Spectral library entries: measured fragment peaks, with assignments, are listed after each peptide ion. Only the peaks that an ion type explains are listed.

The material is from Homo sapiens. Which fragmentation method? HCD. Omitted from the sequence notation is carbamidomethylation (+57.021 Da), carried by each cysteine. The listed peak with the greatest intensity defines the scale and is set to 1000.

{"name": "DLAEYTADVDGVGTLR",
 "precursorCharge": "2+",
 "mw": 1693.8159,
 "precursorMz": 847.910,
 "MZ": [1395.671, 1266.635, 1248.627, 1103.573, 1002.521, 931.492, 838.912, 816.460, 717.391, 602.362, 446.272, 429.198, 428.260, 300.157, 288.202, 229.119, 215.139, 201.124, 201.087, 187.072, 175.119, 173.093, 155.082, 136.076],
 "rel_int": [178, 551, 84, 812, 613, 467, 90, 426, 484, 1000, 248, 244, 79, 575, 86, 877, 488, 883, 393, 98, 628, 80, 218, 444],
 "assignment": ["y13+", "y12+", "y12-H2O+", "y11+", "y10+", "y9+", "parent-H2O++", "y8+", "y7+", "y6+", "y4+", "b4+", "y4-H2O+", "b3+", "y2+", "b2+", "int. TL", "a2+", "int. AE", "int. AD", "y1+", "int. TA", "int. TA-H2O", "immonium Y"]}
Confidence in the match: 0.90

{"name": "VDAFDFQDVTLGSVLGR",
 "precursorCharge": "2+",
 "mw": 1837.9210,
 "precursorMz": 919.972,
 "MZ": [1406.737, 1291.701, 1144.632, 1127.613, 1016.577, 901.548, 802.479, 701.427, 588.348, 548.236, 531.328, 530.222, 506.192, 449.168, 444.294, 391.161, 345.224, 343.160, 334.141, 286.139, 263.103, 235.108, 232.141, 219.113, 215.102, 201.124, 191.118, 187.108, 187.071, 175.119],
 "rel_int": [451, 580, 718, 252, 793, 684, 1000, 427, 798, 143, 119, 129, 75, 135, 124, 215, 272, 78, 441, 697, 275, 92, 308, 108, 970, 101, 134, 264, 124, 297],
 "assignment": ["y13+", "y12+", "y11+", "y11-NH3+", "y10+", "y9+", "y8+", "y7+", "y6+", "b5+", "y5+", "b5-H2O+", "int. DFQD", "int. DAFD", "y4+", "int. DFQ", "y3+", "int. QDV", "int. DAF", "b3+", "int. FD", "int. FD-CO", "y2+", "int. AF", "b2+", "int. VT", "int. AF-CO", "a2+", "int. DA", "y1+"]}
Confidence in the match: 0.99